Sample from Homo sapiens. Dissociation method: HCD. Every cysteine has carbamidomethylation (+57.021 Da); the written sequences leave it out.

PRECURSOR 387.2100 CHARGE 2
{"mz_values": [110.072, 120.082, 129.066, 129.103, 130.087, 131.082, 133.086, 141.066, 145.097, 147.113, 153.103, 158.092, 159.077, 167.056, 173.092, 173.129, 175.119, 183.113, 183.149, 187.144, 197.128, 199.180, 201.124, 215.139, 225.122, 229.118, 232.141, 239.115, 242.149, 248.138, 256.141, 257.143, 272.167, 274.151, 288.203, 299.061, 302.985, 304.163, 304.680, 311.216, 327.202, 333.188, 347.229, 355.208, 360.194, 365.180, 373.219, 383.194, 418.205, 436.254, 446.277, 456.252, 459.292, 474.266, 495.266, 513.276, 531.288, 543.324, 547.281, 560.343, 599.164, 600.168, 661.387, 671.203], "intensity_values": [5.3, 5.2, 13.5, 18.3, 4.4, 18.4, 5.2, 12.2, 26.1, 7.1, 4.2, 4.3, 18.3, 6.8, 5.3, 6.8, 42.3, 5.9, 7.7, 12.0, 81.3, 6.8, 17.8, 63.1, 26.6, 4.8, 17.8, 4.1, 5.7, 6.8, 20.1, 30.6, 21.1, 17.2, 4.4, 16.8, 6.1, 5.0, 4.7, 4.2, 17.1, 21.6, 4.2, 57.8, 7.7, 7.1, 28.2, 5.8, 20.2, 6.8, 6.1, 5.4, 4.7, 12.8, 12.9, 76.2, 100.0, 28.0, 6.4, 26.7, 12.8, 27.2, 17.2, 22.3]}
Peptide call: (ac)-LSGTTPR - almost certain
Elemental formula: C32H56N10O12
Monoisotopic mass: 772.4079 Da
Precursor mass error: -3.2 ppm
Matched intensity: 44%
Backbone bonds with an ion: 4 of 6
Neutral mass: 772.405 Da
Order not shown by the fragments: L1-S2, T5-P6
Peak labels:
m/z 131.082: internal GT-CO
m/z 141.066: internal GT-H2O
m/z 158.092: y1-NH3
m/z 159.077: internal GT
m/z 175.119: y1
m/z 215.139: a2
m/z 225.122: b2-H2O
m/z 257.143: y5-H2O++
m/z 355.208: y3-H2O
m/z 373.219: y3
m/z 383.194: b4-H2O
m/z 456.252: y4-H2O
m/z 474.266: y4
m/z 513.276: y5-H2O
m/z 531.288: y5